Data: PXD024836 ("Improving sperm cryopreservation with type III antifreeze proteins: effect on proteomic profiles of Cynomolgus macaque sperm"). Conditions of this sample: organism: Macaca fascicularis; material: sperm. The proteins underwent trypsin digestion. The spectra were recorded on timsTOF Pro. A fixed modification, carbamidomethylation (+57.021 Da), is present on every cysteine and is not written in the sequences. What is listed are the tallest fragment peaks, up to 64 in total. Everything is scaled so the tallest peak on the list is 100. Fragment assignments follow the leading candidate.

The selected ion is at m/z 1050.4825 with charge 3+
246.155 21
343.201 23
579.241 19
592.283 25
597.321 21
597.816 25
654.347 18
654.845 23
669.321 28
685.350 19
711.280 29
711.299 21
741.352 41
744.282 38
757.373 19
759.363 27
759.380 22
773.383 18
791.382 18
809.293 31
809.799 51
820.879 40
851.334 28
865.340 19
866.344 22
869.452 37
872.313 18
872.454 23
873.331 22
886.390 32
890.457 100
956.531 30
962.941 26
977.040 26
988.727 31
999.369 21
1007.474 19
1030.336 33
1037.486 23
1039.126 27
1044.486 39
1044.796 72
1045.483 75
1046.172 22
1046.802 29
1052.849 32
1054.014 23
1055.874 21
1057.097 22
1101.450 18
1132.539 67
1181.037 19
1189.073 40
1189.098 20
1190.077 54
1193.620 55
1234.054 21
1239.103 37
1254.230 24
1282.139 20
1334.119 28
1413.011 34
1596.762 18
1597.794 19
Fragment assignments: 597.321: y(11)^2 | 654.347: y(12)^2 | 654.845: y(12)^2 iso1 | 685.350: y(6) | 711.299: b(6) | 865.340: b(14)^2 | 869.452: y(8) | 999.369: b(8) | 1044.486: p-H2O^3 | 1044.796: p-NH3^3 | 1193.620: y(11)
Leading candidate: (carb)-SHSENLCQVDCQDLLNPNLLAGIHCAK (30%)
Measured neutral mass: 3148.426 Da